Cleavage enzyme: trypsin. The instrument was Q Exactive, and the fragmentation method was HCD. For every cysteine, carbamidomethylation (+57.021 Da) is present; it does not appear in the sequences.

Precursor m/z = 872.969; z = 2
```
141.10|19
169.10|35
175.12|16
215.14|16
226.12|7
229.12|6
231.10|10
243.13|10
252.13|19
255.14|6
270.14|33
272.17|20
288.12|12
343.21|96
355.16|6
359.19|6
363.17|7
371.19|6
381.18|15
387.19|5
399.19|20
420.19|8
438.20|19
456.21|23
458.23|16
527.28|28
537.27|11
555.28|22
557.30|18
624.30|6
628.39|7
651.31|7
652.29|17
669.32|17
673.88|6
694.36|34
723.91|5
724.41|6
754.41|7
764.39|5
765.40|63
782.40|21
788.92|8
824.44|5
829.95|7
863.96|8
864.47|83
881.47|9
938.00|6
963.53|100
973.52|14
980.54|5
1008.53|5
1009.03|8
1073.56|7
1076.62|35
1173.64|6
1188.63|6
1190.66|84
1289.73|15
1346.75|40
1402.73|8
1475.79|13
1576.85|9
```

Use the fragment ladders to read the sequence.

Taking the precursor at m/z 872.969 with its charge of 2+, we get a neutral mass of 1743.923 Da.

y series, reading in from the C-terminus, initial value water plus a proton (19.018):
y1 175.12: +156.10 = R
y2 272.17: +97.05 = P
y3 343.21: +71.04 = A
y4 458.23: +115.02 = D
y5 557.30: +99.07 = V
y6 694.36: +137.06 = H
y7 765.40: +71.04 = A
y8 864.47: +99.07 = V
y9 963.53: +99.06 = V
y10 1076.62: +113.09 = L/I
y11 1190.66: +114.04 = N
y12 1289.73: +99.07 = V
y13 1346.75: +57.02 = G
y14 1475.79: +129.04 = E
y15 1576.85: +101.06 = T
The gap from the last y ion to the whole peptide (MH+) is 168.08, which corresponds to a gap, perhaps A + P

b series from the N-terminal end, starting value H+ (1.007):
b2 169.10: +168.09 = a gap, perhaps A + P
b3 270.14: +101.04 = T
b4 399.19: +129.05 = E
b5 456.21: +57.02 = G
b6 555.28: +99.07 = V
b7 669.32: +114.04 = N
b8 782.40: +113.08 = L/I
b9 881.47: +99.07 = V
b10 980.54: +99.07 = V
b12 1188.63: +208.09 = a gap, perhaps A + H
b14 1402.73: +214.10 = a gap, perhaps D + V
End of the b ladder to MH+ - H2O: 324.19 = a gap that this step does not resolve

From these steps alone: <168.09>TEGVNLVVAHVDAPR. L = Leu or Ile.

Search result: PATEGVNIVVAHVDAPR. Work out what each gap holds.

168.09 Da is PA, whose residues add up to 168.090.
Its calculated mass is 1743.927 Da, and the precursor gives 1743.923.

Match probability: 0.99
Matched peaks: 963.53 is y9, 343.21 is y3, 1190.66 is y11, 864.47 is y8, 765.40 is y7, 1346.75 is y13, 1076.62 is y10, 169.10 is b2, 694.36 is y6, 270.14 is b3, 527.28 is a6, 456.21 is b5, 555.28 is b6, 782.40 is b8, 399.19 is b4, 272.17 is y2, 141.10 is a2, 252.13 is b3-18, 438.20 is b5-18, 557.30 is y5, 652.29 is b7-17, 669.32 is b7, 458.23 is y4, 175.12 is y1, 381.18 is b4-18, 1289.73 is y12, 1475.79 is y14, 288.12 is int. TEG, 537.27 is b6-18, 231.10 is int. TE, 1576.85 is y15, 881.47 is b9, 863.96 is parent-18^2+, 1402.73 is b14, 788.92 is y15^2+, 651.31 is b7-18, 754.41 is a8, 371.19 is a4, 255.14 is y2-17, 1173.64 is y11-17, 673.88 is y13^2+, 1188.63 is b12, 764.39 is b8-18, 387.19 is int. TEGV, 824.44 is y16^2+, 980.54 is b10